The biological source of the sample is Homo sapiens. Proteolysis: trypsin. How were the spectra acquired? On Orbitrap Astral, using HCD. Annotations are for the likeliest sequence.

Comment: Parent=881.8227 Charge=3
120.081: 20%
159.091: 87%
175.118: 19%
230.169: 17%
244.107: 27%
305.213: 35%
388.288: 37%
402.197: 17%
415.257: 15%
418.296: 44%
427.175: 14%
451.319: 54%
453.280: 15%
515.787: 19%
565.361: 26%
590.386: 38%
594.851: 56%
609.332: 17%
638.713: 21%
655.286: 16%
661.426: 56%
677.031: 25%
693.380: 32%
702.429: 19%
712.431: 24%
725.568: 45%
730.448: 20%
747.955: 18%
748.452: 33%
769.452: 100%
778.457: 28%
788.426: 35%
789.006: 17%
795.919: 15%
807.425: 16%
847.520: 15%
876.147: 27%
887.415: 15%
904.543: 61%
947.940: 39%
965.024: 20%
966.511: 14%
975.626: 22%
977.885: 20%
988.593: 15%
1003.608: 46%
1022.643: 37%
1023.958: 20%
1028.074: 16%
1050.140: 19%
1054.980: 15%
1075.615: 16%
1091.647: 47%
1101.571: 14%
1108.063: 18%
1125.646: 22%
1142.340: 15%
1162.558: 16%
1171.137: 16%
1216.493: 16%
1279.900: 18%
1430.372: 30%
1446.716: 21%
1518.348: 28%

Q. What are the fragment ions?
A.
  451.319 y1 +K[TMTpro]
  565.361 y2 +N
  712.431 y3 +F
  769.452 y4 +G
  1125.646 y7 +GWL
  418.296 b1 +[TMTpro]-L
  590.386 b3 +TA
  661.426 b4 +A
  748.452 b5 +S
  847.520 b6 +V
  904.543 b7 +G
  1003.608 b8 +V
  730.448 b5-H2O
  876.147 p-NH3³⁺
  120.081 Imm-F
  159.091 Imm-W
  305.213 intact tag

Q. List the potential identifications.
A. [TMTpro]-LTAASVGVQGSGWGWLGFNK[TMTpro]
Match confidence: 99%